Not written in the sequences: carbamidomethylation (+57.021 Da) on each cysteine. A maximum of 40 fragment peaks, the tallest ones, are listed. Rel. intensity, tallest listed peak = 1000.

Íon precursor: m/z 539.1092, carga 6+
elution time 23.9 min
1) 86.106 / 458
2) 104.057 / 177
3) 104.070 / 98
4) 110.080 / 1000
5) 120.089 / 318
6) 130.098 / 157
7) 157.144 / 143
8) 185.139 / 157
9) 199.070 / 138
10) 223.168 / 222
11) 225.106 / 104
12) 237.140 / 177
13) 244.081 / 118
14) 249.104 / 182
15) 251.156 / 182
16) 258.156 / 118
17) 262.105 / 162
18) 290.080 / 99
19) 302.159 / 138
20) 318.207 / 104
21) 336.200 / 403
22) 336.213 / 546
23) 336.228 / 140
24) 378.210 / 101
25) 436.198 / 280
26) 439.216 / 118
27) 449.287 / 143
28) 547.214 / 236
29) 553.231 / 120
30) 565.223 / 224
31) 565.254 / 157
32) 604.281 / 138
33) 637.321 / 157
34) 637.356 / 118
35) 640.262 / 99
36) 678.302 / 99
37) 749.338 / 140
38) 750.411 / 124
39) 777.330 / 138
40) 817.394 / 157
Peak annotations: y3 (436.198), y4 (565.223), y5 (678.302), y6 (749.338), b3 (336.200), b4 (449.287), b6 (637.356), b7 (750.411), y4-H2O (547.214)
Peptide: VVHLMGLMSDGGVHSHIEHFIALALECEK - 90%
Modifications: only the fixed ones
Calculated mass: 3228.5882 Da
Mass error: +7.2 ppm
Explained intensity: 22%
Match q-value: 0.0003
From protein: 2,3-bisphosphoglycerate-independent phosphoglycerate mutase (gpmI, P56196)
Species: Helicobacter pylori
Measured neutral mass: 3228.612 Da

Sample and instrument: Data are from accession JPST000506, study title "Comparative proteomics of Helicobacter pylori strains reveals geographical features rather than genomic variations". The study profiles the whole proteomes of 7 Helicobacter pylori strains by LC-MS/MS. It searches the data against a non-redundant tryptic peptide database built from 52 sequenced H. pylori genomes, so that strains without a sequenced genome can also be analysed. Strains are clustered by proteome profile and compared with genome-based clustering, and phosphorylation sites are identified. The proteins were cleaved with trypsin.